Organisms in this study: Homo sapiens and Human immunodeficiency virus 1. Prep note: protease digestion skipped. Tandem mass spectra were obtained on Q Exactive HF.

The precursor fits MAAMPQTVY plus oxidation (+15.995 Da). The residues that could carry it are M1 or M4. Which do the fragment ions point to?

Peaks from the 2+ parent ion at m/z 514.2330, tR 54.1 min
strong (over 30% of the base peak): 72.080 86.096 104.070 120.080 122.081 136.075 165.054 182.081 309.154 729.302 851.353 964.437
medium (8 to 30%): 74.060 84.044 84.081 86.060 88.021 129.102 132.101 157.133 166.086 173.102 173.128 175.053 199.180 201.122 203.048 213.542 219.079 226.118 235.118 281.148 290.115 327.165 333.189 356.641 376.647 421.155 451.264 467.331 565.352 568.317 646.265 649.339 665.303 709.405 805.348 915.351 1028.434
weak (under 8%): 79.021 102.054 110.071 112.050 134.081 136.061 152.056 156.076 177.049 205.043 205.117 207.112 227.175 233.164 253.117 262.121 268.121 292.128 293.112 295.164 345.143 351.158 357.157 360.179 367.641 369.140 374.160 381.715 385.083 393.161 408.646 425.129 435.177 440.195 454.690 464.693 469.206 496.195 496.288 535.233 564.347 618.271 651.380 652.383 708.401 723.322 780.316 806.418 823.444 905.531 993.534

The modification is placed on M1, which gives M[+15.9949]AAMPQTVY. It is M1, and not M4, that fits b2 at 219.079 and b3 at 290.115.

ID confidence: 99%
Assignments: 182.081 -> y1; 281.148 -> y2; 219.079 -> b2; 290.115 -> b3; 421.155 -> b4; 646.265 -> b6; 226.118 -> b3-CH4SO; 357.157 -> b4-CH4SO; 729.302 -> b7-H2O; 262.121 -> a3; 393.161 -> a4; 618.271 -> a6; 309.154 -> internal PQT-H2O; 327.165 -> internal PQT; 72.080 -> V immonium; 74.060 -> T immonium; 84.044 -> Q-NH3 immonium; 136.075 -> Y immonium